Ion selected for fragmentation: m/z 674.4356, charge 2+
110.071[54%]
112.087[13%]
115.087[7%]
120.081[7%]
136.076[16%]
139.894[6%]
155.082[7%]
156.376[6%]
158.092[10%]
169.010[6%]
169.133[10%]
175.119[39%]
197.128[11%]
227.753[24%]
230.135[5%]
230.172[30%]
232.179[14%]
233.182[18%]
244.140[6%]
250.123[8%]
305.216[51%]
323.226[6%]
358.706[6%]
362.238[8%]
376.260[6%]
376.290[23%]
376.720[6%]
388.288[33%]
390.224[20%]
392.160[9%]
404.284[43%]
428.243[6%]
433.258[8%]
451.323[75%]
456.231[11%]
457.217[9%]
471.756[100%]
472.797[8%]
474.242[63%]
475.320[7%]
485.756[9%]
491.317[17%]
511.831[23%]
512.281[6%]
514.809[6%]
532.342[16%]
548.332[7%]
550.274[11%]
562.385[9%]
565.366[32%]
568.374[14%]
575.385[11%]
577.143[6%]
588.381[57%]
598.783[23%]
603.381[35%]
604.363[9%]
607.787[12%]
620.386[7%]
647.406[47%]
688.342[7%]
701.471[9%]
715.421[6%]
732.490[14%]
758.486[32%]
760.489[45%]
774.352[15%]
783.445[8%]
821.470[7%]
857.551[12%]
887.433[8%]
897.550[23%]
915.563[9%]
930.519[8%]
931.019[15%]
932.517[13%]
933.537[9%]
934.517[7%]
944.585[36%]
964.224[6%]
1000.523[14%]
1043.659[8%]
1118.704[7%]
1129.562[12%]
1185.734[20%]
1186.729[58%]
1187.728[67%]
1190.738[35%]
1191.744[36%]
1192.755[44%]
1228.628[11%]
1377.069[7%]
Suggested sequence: [TMTpro]-VSVGIHK[TMTpro] - 0.99
Modifications: a TMTpro tag on the N-terminus and a TMTpro tag on K7
Precursor mass error: +2.6 ppm
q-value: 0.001
Organism: Homo sapiens
Stretches of unproven order: none
Ions assigned: 110.071 -> H immonium, 305.216 -> intact tag, 376.290 -> a1, 404.284 -> b1, 451.323 -> y1, 472.797 -> y6²⁺, 491.317 -> b2, 562.385 -> a3, 588.381 -> y2, 647.406 -> b4, 701.471 -> y3, 758.486 -> y4, 760.489 -> b5, 857.551 -> y5, 897.550 -> b6, 944.585 -> y6

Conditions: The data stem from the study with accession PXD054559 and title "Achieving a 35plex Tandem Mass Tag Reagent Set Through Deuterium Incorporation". Source organism: Homo sapiens. Enzyme used for proteolysis: trypsin. Which fragmentation method? HCD.